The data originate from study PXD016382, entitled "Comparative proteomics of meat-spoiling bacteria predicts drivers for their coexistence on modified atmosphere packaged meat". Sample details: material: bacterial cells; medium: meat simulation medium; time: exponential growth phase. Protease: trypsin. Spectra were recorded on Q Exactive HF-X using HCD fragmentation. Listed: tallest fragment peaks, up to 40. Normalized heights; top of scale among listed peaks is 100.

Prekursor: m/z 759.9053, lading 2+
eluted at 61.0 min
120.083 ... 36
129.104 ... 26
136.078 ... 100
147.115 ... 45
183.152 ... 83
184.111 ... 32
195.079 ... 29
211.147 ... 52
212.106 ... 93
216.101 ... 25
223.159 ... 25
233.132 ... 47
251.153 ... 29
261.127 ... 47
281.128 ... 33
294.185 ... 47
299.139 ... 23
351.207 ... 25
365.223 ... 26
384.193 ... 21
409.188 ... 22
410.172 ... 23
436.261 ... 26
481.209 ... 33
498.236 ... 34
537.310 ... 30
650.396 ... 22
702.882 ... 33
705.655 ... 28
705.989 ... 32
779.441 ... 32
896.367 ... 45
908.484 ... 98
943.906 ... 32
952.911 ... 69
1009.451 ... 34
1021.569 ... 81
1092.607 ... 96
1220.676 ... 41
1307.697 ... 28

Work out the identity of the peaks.
120.08 is Imm-F; 129.10 is y1-H2O; 147.12 is y1; 184.11 is a2; 195.08 is b2-NH3; 212.11 is b2; 216.10 is int(SQ); 281.13 is b3-H2O; 294.19 is y2; 299.14 is b3; 365.22 is y3; 384.19 is int(PSQA); 409.19 is b4-H2O; 410.17 is b4-NH3; 436.26 is y4; 481.21 is b5-NH3; 498.24 is b5; 537.31 is y5; 650.40 is y6; 702.88 is y13++; 779.44 is y7; 908.48 is y8; 1021.57 is y9; 1092.61 is y10; 1220.68 is y11; 1307.70 is y12

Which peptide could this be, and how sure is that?
NPSQAIEELTAAFK
Posterior probability: 99%

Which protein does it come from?
Small ribosomal subunit biogenesis GTPase RsgA (rsgA, A0A7Z8G3N9, Carnobacterium divergens), residues 146 to 159.

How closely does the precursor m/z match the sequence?
+15.4 ppm, based on a calculated m/z of 759.8936.